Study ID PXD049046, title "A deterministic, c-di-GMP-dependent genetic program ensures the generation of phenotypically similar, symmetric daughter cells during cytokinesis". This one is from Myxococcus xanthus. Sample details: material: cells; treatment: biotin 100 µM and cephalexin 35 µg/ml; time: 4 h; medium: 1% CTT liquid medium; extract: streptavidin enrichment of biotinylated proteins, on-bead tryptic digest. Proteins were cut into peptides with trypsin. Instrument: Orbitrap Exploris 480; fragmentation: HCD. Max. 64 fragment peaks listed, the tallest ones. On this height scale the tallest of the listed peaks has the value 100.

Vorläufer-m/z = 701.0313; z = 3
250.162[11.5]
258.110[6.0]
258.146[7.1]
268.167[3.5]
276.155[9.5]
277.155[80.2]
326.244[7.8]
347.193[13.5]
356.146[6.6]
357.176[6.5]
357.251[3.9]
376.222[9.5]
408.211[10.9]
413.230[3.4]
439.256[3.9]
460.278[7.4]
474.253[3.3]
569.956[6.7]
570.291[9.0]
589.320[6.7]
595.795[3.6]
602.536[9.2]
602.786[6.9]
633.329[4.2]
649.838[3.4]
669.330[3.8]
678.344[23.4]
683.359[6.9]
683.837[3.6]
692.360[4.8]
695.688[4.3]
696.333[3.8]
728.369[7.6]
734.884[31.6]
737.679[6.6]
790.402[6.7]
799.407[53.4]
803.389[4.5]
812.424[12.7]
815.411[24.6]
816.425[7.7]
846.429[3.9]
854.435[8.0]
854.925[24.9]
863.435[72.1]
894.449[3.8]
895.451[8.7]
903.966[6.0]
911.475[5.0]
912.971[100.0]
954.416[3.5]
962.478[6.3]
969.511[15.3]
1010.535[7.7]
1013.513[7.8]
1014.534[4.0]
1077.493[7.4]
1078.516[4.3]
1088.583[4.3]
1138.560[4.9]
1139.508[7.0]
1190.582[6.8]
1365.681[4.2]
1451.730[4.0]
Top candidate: YLVQEIGREPTPEEIAEK (prob. 99%)
Modified residues: none | Calculated monoisotopic mass: 2100.0739 Da | Mass error: -0.9 ppm | Intensity explained: 74% | Bonds covered: 14 of 17 | Order not shown by the fragments: R8-E9, P10-T11, E17-K18
Labelled peaks: 912.971 [y16^2]; 277.155 [b2]; 863.435 [y15^2]; 799.407 [y14^2]; 734.884 [y13^2]; 854.925 [y15-NH3^2]; 815.411 [y7]; 678.344 [y12^2]; 969.511 [y17^2]; 347.193 [y3]; 408.211 [y7^2]; 276.155 [y2]; 376.222 [b3]; 854.435 [y15-H2O^2]; 1013.513 [y9]; 460.278 [y4]; 258.146 [y2-H2O]; 683.359 [b12-H2O^2]; 589.320 [y5]; 790.402 [y14-H2O^2]; 356.146 [int(PEE)]; 357.176 [int(VQE)]; 258.110 [int(QE)]; 903.966 [y16-H2O^2]; 692.360 [b12^2]; 1088.583 [b9]; 633.329 [b5]; 1451.730 [y13-NH3]; 669.330 [y12-H2O^2]; 649.838 [y11^2]